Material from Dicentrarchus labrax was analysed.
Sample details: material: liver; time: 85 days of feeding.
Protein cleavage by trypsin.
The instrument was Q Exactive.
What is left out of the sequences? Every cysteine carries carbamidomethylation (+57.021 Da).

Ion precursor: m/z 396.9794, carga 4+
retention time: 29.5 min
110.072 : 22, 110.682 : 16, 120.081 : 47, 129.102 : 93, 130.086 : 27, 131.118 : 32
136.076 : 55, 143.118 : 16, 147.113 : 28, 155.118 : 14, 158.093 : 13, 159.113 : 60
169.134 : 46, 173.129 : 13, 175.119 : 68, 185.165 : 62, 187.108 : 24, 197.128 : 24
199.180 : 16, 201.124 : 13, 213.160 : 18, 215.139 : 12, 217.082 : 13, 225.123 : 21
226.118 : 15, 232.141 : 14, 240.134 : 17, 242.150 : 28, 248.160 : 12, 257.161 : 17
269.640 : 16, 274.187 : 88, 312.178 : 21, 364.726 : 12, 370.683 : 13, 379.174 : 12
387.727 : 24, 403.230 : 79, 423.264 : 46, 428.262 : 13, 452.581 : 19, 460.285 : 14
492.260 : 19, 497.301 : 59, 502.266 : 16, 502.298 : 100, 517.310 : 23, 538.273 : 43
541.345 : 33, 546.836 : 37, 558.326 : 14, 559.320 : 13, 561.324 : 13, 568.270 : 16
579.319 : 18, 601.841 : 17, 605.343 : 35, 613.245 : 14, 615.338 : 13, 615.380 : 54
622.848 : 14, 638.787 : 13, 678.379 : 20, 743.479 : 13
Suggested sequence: VLQEKEDKLVEVR
Reliability: 0.99
Precursor error: +0.1 ppm | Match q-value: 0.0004 | Observed mass: 1583.888 Da | Stretches of unproven order: V1-L2, K5-D7
Annotation:
158.093	y1-NH3
175.119	y1
185.165	a2
213.160	b2
257.161	y2-NH3
274.187	y2
403.230	y3
502.298	y4
558.326	y9++
615.380	y5
622.848	y10++
743.479	y6